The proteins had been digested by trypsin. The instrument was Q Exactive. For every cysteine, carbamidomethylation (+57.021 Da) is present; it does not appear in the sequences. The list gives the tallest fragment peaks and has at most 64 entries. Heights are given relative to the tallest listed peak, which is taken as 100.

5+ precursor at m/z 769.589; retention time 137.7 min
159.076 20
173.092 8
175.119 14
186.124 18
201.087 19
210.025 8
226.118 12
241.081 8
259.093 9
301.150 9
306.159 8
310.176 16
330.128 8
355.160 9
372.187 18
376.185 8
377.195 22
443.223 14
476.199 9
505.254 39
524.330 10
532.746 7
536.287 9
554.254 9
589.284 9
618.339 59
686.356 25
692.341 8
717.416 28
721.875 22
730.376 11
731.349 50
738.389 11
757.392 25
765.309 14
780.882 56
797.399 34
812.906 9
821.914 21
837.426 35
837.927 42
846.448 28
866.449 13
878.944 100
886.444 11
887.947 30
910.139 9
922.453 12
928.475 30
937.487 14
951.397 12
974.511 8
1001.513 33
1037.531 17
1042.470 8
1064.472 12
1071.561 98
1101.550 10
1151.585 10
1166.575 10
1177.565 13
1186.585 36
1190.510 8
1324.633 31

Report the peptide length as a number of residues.
33 residues.

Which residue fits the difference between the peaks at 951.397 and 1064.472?
Here the gap is 113.075, a match for leucine or isoleucine (L/I) with its residue mass of 113.084.

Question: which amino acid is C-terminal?
Arginine, written R.

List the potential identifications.
RYPCGMWILFHVLTVQAEEAAGKDPQEVLQAMR (0.99)

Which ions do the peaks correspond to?
internal AE-CO	173.09
y1	175.12
internal GK	186.12
internal AE	201.09
internal PQ	226.12
internal EE-H2O	241.08
internal EE	259.09
internal GKD	301.15
y2	306.16
internal AEE	330.13
internal PQE	355.16
internal AGKD	372.19
y3	377.20
b7++	476.20
y4	505.25
b8++	532.75
y9++	536.29
b9++	589.28
y5	618.34
y12++	686.36
y6	717.42
y13++	721.88
b11++	731.35
y14++	757.39
b6	765.31
b12++	780.88
y15-H2O++	812.91
y15++	821.91
b13++	837.43
b13++ iso1	837.93
y7	846.45
b14-H2O++	878.94
y16++	886.44
b14++	887.95
b15-H2O++	928.48
b15++	937.49
b7	951.40
y8	974.51
b16++	1001.51
b8	1064.47
y9	1071.56
b18++	1101.55
b9	1177.57
y10	1186.59
b10	1324.63

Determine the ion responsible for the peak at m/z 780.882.
Peak at m/z 780.882, assigned b12++: the first 12 residues (RYPCGMWILFHV), charge 2+.

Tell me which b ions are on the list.
b6, b7, b8, b9, b10, b11, b12, b13, b14, b15, b16 and b18.